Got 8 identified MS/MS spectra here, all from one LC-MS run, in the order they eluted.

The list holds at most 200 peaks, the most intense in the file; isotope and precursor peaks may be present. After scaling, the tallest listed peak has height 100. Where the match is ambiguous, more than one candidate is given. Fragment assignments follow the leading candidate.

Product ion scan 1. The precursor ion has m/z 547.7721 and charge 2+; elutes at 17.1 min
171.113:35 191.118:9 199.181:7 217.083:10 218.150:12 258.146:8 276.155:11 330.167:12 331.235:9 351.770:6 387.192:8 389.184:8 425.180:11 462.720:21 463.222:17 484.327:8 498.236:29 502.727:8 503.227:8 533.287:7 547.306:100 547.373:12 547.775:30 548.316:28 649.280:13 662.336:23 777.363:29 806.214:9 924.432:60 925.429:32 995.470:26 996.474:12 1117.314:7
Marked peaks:
171.113 → b2+
258.146 → y2-H2O+
276.155 → y2+
387.192 → y3-H2O+
389.184 → y6++
462.720 → y7++
463.222 → y7++ isotope
498.236 → y8++
533.287 → y4+
547.775 → p++
662.336 → y5+
777.363 → y6+
924.432 → y7+
925.429 → y7+ isotope
995.470 → y8+
996.474 → y8+ isotope
Putative IDs:
#1 VAFDEKEEK, firm
Chemical formula: C48H75N11O18; Monoisotopic mass: 1093.5292 Da; Intensity explained: 57%; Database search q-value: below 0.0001; Protein: FAD dependent oxidoreductase domain-containing protein (aq_707, O66924)

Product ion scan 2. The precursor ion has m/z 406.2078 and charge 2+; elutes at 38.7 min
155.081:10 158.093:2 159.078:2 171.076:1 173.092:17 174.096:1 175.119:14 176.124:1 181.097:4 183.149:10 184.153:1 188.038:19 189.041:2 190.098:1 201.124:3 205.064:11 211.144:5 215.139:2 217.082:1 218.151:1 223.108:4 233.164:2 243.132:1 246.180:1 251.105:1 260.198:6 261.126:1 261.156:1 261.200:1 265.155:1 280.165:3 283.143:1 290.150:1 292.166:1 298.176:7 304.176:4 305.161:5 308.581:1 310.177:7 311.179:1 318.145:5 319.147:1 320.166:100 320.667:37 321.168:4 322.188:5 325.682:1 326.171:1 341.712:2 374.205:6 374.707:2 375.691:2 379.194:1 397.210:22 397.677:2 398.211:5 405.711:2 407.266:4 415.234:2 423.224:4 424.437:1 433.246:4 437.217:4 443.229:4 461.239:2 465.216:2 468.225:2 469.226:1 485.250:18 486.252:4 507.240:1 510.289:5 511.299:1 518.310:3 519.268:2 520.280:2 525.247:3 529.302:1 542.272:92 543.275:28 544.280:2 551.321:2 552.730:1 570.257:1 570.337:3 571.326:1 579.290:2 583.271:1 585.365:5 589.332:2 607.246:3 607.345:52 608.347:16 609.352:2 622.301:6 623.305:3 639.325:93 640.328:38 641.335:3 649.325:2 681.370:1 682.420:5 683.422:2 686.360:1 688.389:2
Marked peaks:
155.081 → b2-H2O+
158.093 → y1-NH3+
173.092 → b2+
174.096 → b2+ isotope
175.119 → y1+
176.124 → y1+ isotope
304.176 → y2-H2O+
305.161 → y2-NH3+
318.145 → int(PGY)
319.147 → int(PGY) isotope
320.166 → y5++
320.667 → y5++ isotope
321.168 → y5++ 2nd isotope
322.188 → y2+
465.216 → int(PGYF)
468.225 → y3-NH3+
485.250 → y3+
486.252 → y3+ isotope
525.247 → y4-NH3+
542.272 → y4+
543.275 → y4+ isotope
544.280 → y4+ 2nd isotope
622.301 → y5-NH3+
623.305 → y5-NH3+ isotope
639.325 → y5+
640.328 → y5+ isotope
641.335 → y5+ 2nd isotope
Putative IDs:
#1 ATPGYFR, firm
Chemical formula: C38H54N10O10; Monoisotopic mass: 810.4024 Da; Intensity explained: 63%; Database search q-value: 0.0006; Protein: Hydrogenase large subunit (mbhL1, O66895)

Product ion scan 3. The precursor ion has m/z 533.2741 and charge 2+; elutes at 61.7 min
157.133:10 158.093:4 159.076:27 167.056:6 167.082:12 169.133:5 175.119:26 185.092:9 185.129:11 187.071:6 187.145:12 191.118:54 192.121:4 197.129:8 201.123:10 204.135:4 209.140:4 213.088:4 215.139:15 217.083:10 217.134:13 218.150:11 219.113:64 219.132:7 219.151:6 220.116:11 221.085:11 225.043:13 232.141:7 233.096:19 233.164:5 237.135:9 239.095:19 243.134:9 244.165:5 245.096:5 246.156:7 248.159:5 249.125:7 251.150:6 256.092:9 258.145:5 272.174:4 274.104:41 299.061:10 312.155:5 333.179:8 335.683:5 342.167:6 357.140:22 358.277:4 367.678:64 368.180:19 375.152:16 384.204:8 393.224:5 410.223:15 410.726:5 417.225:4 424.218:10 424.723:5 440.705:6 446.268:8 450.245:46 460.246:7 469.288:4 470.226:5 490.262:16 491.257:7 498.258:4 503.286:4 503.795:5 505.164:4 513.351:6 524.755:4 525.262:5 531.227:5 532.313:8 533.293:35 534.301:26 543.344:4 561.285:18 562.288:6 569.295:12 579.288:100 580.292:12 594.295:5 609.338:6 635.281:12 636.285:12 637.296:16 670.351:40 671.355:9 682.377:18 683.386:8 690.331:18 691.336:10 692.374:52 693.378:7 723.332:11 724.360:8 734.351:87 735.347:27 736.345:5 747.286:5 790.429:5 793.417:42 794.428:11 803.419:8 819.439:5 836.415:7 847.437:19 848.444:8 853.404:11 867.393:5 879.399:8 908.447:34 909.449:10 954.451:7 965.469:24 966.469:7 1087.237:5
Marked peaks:
191.118 → a2+
192.121 → a2+ isotope
204.135 → y2+
219.113 → b2+
220.116 → b2+ isotope
258.145 → y3-NH3+
367.678 → y7++
368.180 → y7++ isotope
424.218 → y8++
424.723 → y8++ isotope
490.262 → y5+
524.755 → p-NH3++
531.227 → int(PM[+15.9949]SQA)
637.296 → y6+
670.351 → y7-CH4SO+
671.355 → y7-CH4SO+ isotope
734.351 → y7+
735.347 → y7+ isotope
736.345 → y7+ 2nd isotope
847.437 → y8+
848.444 → y8+ isotope
Putative IDs:
#1 AFLPM[+15.9949]SQAGK, good
Chemical formula: C47H76N12O14S; Monoisotopic mass: 1064.5325 Da; Intensity explained: 28%; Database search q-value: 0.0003; Protein: Small ribosomal subunit protein bS1 (rpsA, O67462)
Probably co-isolated: TGDTIEGFAR/2 at m/z 533.76, with b2+ 159.076, y1+ 175.119, y2+ 246.156, b3+ 274.104, b4+ 375.152, y3+ 393.224, y4+ 450.245, y5+ 579.288, y6+ 692.374, y7+ 793.417, y8+ 908.447, y9+ 965.469

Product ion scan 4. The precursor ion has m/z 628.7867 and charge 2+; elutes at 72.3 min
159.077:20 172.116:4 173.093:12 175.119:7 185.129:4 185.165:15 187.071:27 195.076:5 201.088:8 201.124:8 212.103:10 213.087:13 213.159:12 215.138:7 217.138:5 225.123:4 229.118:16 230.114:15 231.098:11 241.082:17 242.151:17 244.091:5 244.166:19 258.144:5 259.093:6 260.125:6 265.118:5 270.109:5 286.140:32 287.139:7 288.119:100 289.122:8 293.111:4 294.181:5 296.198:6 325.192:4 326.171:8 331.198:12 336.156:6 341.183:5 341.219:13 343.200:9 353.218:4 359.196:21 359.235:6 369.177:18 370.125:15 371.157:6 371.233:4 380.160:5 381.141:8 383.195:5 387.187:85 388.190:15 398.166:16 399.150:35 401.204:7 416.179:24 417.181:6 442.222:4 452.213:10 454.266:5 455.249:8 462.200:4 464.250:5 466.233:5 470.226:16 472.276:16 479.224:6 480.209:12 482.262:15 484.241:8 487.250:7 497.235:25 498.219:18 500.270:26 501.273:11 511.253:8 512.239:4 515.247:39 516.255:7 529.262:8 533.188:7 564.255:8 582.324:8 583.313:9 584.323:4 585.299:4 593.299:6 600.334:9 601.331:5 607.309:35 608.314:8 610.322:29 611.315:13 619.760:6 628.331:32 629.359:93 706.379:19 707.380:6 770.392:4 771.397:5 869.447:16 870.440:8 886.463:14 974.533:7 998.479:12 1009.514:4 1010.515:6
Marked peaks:
231.098 → a2+
241.082 → b2-H2O+
244.166 → y2+
259.093 → b2+
331.198 → y3+
370.125 → b3-H2O+
533.188 → b4-H2O+
607.309 → y5+
608.314 → y5+ isotope
706.379 → y6+
707.380 → y6+ isotope
869.447 → y7+
998.479 → y8+
Putative IDs:
#1 EEEYVFESPK, good
Chemical formula: C57H81N11O21; Monoisotopic mass: 1255.5608 Da; Intensity explained: 13%; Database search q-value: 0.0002; Protein: Transcriptional regulator (NtrC family) (ntrC1, O67198)

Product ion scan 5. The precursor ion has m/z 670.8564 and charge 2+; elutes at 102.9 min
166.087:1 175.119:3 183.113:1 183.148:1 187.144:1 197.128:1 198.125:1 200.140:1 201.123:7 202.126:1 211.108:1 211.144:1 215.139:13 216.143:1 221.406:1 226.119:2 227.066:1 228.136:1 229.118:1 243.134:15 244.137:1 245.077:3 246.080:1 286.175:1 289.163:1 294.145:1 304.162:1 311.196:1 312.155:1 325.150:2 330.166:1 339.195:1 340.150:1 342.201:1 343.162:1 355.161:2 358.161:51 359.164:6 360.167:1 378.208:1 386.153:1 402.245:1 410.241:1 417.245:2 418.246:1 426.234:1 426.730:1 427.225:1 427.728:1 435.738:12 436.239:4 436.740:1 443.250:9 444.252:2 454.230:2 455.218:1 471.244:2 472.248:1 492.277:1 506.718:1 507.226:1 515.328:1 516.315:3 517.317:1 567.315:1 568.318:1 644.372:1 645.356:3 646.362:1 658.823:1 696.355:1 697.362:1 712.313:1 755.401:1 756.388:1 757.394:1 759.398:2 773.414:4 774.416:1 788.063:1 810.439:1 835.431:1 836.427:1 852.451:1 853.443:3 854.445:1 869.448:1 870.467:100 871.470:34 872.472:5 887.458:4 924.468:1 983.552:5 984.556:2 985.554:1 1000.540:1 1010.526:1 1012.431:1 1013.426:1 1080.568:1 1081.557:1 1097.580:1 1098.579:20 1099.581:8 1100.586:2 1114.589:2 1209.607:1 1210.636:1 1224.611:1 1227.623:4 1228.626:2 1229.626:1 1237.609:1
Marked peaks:
175.119 → y1+
183.148 → int(IP-CO)
198.125 → int(PQ-CO)
201.123 → int(DI-CO)
202.126 → int(DI-CO) isotope
211.144 → int(IP)
215.139 → a2+
216.143 → a2+ isotope
226.119 → int(PQ)
227.066 → int(ED-H2O)
229.118 → int(DI)
243.134 → b2+
244.137 → b2+ isotope
245.077 → int(ED)
246.080 → int(ED) isotope
304.162 → y2+
330.166 → a3+
340.150 → b3-H2O+
342.201 → int(EVL)
355.161 → int(PQE)
358.161 → b3+
359.164 → b3+ isotope
360.167 → b3+ 2nd isotope
378.208 → y6-H2O++
417.245 → y3+
418.246 → y3+ isotope
426.730 → y7-H2O++
427.225 → y7-NH3++
427.728 → y7-NH3++ isotope
435.738 → y7++
436.239 → y7++ isotope
436.740 → y7++ 2nd isotope
443.250 → a4+
444.252 → a4+ isotope
454.230 → int(DIPQ)
471.244 → b4+
472.248 → b4+ isotope
492.277 → y8++
516.315 → y4+
517.317 → y4+ isotope
567.315 → int(PQEVL)
568.318 → int(PQEVL) isotope
645.356 → y5+
646.362 → y5+ isotope
696.355 → b6+
697.362 → b6+ isotope
755.401 → y6-H2O+
756.388 → y6-NH3+
757.394 → y6-NH3+ isotope
773.414 → y6+
774.416 → y6+ isotope
852.451 → y7-H2O+
853.443 → y7-NH3+
854.445 → y7-NH3+ isotope
870.467 → y7+
871.470 → y7+ isotope
872.472 → y7+ 2nd isotope
924.468 → b8+
983.552 → y8+
984.556 → y8+ isotope
985.554 → y8+ 2nd isotope
1080.568 → y9-H2O+
1081.557 → y9-NH3+
1098.579 → y9+
1099.581 → y9+ isotope
1100.586 → y9+ 2nd isotope
1209.607 → y10-H2O+
1227.623 → y10+
1228.626 → y10+ isotope
1229.626 → y10+ 2nd isotope
Putative IDs:
#1 IEDIPQEVLER, firm
Chemical formula: C58H97N15O21; Monoisotopic mass: 1339.6983 Da; Intensity explained: 93%; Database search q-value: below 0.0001; Protein: Elongation factor Ts (tsf, O66930)

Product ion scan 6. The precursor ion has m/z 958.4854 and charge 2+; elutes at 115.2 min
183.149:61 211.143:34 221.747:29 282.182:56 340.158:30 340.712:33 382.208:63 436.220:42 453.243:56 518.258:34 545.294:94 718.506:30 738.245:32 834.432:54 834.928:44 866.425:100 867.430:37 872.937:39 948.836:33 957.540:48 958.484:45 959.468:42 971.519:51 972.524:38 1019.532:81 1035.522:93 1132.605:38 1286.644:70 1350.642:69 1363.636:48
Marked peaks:
282.182 → b3+
382.208 → int(PIGN)
518.258 → y9++
545.294 → y5+
834.432 → y16-CH4SO++
834.928 → y16-CH4SO++ isotope
866.425 → y16++
958.484 → p++
971.519 → y9-CH4SO+
972.524 → y9-CH4SO+ isotope
1035.522 → y9+
1286.644 → y12-CH4SO+
1350.642 → y12+
Putative IDs:
#1 LAPIGNPAM[+15.9949]PM[+15.9949]VFPDSVK, good
Chemical formula: C86H138N20O25S2; Monoisotopic mass: 1914.9583 Da; Intensity explained: 53%; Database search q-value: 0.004; Protein: Peroxiredoxin family protein (aq_389, O66710)

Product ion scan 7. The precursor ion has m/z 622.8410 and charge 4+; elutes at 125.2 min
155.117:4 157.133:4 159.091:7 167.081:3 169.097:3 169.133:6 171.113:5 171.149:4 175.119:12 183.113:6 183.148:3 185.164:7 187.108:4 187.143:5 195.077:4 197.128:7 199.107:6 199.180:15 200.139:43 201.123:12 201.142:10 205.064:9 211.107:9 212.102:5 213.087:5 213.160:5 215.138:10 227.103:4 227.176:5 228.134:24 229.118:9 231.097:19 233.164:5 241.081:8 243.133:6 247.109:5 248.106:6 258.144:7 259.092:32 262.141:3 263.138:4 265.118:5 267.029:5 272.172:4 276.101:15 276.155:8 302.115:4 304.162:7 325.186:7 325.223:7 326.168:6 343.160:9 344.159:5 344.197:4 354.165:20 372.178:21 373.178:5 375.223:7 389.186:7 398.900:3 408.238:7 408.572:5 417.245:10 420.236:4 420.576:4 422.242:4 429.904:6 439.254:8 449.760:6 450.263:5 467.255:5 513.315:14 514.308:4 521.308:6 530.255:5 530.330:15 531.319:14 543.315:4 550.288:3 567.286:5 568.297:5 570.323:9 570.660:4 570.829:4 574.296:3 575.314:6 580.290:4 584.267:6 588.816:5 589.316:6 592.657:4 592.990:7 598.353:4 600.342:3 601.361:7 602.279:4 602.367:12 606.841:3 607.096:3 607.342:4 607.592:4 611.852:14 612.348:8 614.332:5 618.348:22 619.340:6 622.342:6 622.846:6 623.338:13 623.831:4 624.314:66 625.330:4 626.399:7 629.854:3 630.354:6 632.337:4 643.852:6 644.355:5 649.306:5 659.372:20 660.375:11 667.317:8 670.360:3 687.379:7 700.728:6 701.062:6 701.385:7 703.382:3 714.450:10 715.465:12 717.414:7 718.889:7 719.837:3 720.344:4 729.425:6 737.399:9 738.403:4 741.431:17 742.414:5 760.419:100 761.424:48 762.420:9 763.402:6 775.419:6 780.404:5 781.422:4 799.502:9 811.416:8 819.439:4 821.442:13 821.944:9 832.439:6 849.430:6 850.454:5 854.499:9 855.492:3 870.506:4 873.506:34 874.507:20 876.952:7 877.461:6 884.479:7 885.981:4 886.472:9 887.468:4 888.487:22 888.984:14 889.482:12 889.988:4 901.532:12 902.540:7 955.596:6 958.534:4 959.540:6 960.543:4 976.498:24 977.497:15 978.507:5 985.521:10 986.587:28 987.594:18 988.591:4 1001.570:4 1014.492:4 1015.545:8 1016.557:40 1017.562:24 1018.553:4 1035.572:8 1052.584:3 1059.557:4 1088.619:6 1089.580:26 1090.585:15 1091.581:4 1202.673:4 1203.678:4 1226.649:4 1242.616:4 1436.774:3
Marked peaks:
205.064 → b2+
212.102 → b3-CH4SO+
248.106 → a3+
258.144 → y2-H2O+
276.101 → b3+
276.155 → y2+
325.186 → b4-CH4SO+
325.223 → int(PVK)
375.223 → y3+
389.186 → b4+
422.242 → b5-CH4SO+
521.308 → b6-CH4SO+
531.319 → y5+
567.286 → b6-H2O+
574.296 → int(PELPH)
575.314 → b11++
592.657 → y17+++
592.990 → y17+++ isotope
600.342 → y6-H2O+
606.841 → p-CH4SO++++
607.096 → p-CH4SO++++ isotope
607.342 → p-CH4SO++++ 2nd isotope
607.592 → p-CH4SO++++ 3rd isotope
618.348 → y6+
622.846 → p++++
643.852 → b12++
644.355 → b12++ isotope
670.360 → y13++
687.379 → int(PELPHI)
700.728 → y20+++
701.062 → y20+++ isotope
717.414 → y7+
718.889 → y14++
781.422 → b23+++
832.439 → y8+
886.472 → b17++
888.487 → y17++
888.984 → y17++ isotope
889.482 → y17++ 2nd isotope
889.988 → y17++ 3rd isotope
976.498 → y10+
977.497 → y10+ isotope
978.507 → y10+ 2nd isotope
1052.584 → b10+
1089.580 → y11+
1090.585 → y11+ isotope
1091.581 → y11+ 2nd isotope
1202.673 → y12+
1203.678 → y12+ isotope
1436.774 → y14+
Putative IDs:
#1 M[+15.9949]GALPVKPELPHILGSDVSGVVEK, firm
Chemical formula: C111H186N28O34S; Monoisotopic mass: 2487.3407 Da; Intensity explained: 22%; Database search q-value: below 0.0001; Protein: Alcohol dehydrogenase (adh1, O67374)

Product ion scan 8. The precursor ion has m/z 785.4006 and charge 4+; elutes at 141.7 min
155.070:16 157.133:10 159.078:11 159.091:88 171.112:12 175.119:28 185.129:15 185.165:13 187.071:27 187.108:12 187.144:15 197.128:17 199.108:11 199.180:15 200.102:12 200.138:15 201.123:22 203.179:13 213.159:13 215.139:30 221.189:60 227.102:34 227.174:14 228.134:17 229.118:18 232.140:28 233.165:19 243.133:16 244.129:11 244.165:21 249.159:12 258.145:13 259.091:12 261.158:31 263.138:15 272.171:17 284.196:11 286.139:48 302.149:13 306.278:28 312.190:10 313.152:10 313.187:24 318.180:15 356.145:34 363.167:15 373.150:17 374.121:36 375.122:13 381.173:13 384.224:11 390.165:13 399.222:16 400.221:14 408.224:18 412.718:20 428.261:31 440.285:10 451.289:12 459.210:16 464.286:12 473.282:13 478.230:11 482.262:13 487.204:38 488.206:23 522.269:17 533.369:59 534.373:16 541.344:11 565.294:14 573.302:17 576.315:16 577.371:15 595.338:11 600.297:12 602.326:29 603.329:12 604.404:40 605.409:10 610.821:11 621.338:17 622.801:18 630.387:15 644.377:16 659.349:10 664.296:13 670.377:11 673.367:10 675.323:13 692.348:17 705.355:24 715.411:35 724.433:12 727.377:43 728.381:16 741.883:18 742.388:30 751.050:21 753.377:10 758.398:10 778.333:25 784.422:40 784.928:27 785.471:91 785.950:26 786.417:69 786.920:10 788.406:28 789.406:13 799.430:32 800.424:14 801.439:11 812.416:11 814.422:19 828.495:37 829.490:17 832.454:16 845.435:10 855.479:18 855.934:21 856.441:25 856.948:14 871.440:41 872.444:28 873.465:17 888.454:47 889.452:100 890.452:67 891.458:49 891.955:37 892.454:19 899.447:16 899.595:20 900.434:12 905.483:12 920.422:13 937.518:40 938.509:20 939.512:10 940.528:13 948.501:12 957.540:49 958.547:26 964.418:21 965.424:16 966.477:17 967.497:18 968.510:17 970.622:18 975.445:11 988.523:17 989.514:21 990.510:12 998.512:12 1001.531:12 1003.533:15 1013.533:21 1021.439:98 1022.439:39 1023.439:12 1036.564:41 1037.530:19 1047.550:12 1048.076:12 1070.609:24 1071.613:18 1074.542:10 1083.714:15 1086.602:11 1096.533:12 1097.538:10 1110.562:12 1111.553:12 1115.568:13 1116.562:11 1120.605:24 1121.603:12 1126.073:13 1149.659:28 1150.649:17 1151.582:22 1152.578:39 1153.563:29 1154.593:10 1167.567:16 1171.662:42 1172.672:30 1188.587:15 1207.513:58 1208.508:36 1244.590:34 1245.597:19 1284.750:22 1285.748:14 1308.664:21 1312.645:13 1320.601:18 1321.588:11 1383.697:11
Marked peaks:
244.129 → y2-NH3+
261.158 → y2+
487.204 → b4-H2O+
488.206 → b4-H2O+ isotope
622.801 → b11++
675.323 → b6+
692.348 → y12++
741.883 → y13++
742.388 → y13++ isotope
788.406 → b7+
789.406 → b7+ isotope
855.934 → y15++
856.441 → y15++ isotope
856.948 → y15++ 2nd isotope
871.440 → b8-H2O+
872.444 → b8-H2O+ isotope
889.452 → b8+
890.452 → b8+ isotope
891.458 → b8+ 2nd isotope
892.454 → b8+ 3rd isotope
899.447 → y8+
1111.553 → b20-H2O++
1167.567 → y21-NH3++
1244.590 → b11+
1245.597 → b11+ isotope
1308.664 → y24-H2O++
1312.645 → y11+
1383.697 → y12+
Putative IDs:
#1 FGYHGLLTPEEIADIVAYLHDPESPINK, good
Chemical formula: C145H216N34O44; Monoisotopic mass: 3137.5710 Da; Intensity explained: 17%; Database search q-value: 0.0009; Protein: Uncharacterized lipoprotein aq_1806 (aq_1806, O67672)

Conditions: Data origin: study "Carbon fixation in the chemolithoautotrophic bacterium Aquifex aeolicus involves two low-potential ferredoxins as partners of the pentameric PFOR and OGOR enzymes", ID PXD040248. Organism(s): Aquifex aeolicus. Digested with trypsin. Acquisition: HCD on Q Exactive.